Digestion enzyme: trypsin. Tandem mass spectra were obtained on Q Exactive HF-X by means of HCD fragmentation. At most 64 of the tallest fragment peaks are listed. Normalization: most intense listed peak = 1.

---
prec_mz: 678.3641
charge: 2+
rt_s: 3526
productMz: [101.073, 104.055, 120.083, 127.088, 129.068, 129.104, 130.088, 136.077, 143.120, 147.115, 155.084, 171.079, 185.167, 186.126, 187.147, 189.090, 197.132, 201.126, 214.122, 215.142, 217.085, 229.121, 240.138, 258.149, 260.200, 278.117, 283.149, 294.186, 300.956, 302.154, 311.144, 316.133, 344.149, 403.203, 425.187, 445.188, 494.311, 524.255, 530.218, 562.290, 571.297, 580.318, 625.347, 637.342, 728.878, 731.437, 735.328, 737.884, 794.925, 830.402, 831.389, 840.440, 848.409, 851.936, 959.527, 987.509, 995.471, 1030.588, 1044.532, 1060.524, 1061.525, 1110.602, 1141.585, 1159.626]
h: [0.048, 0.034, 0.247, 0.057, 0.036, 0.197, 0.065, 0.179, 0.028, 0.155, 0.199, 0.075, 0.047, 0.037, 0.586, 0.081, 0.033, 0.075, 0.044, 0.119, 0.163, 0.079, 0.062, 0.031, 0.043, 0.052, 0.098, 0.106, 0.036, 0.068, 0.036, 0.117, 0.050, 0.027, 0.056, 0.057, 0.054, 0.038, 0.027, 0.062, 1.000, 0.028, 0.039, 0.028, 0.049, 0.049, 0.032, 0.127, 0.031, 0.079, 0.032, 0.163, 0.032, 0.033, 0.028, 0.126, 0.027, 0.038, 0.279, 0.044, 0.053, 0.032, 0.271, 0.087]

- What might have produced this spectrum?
  TLPGFTNMSLFK
Est. probability: 99%

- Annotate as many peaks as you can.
  y1 at 147.115 | y2 at 294.186 | y5 at 625.347 | y7 at 840.440 | y8 at 987.509 | y9 at 1044.532 | y10 at 1141.585 | y10^2+ at 571.297 | b2 at 215.142 | y1-H2O at 129.104 | y1-NH3 at 130.088 | y10-H2O^2+ at 562.290 | b2-H2O at 197.132 | a2 at 187.147 | internal PG-CO at 127.088 | internal PG at 155.084 | internal SL at 201.126 | internal PGF at 302.154 | internal PGFT at 403.203 | M immonium at 104.055 | F immonium at 120.083

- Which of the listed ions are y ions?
  y1, y2, y5, y7, y8, y9 and y10.

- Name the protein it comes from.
  D-alanine--D-alanine ligase (ddl, A0AB35G139, Leuconostoc gelidum), residues 319 to 330; it is shared, with other genes numbering 1.

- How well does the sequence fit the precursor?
  Error +13.4 ppm vs. calculated m/z 678.3550.

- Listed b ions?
  b2.